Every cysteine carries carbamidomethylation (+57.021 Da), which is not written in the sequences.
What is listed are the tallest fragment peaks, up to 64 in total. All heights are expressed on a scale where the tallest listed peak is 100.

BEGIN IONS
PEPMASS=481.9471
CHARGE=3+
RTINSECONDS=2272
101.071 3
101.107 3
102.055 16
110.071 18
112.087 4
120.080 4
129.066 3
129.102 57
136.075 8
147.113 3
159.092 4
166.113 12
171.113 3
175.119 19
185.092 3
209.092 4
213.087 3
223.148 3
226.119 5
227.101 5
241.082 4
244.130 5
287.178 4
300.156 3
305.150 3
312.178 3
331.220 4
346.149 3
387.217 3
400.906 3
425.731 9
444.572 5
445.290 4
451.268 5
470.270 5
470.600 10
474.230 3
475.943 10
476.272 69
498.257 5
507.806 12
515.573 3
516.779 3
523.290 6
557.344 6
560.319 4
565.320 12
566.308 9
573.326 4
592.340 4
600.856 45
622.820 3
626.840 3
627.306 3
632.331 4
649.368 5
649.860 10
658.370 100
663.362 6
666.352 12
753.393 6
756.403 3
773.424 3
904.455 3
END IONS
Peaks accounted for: [(101.11, "a1"), (102.06, "imm. E"), (112.09, "imm. R-17"), (166.11, "y2^2"), (175.12, "y1"), (226.12, "b2-18"), (227.10, "b2-17"), (244.13, "b2"), (287.18, "y4^2"), (331.22, "y2"), (387.22, "y6^2"), (400.91, "y10^3"), (451.27, "y7^2"), (475.94, "parent-18^3"), (476.27, "parent-17^3"), (507.81, "y8^2"), (557.34, "y9^2"), (592.34, "y10-17^2"), (600.86, "y10^2"), (649.37, "y11-18^2"), (649.86, "y11-17^2"), (658.37, "y11^2"), (756.40, "y6-17"), (773.42, "y6")]
Rank 1: KDSVLKAELERR
Est. probability: 99%
Modifications: none; Elemental formula: C61H110N20O20; Calculated monoisotopic mass: 1442.8205 Da; Backbone bonds with an ion: 9 of 11

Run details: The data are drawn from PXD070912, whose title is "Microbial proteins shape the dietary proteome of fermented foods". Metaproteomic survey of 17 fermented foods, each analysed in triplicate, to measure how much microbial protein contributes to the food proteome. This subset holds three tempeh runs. The peptides come from proteins digested with trypsin. The peptide ions were fragmented by HCD; the mass spectrometer was Orbitrap Exploris 480.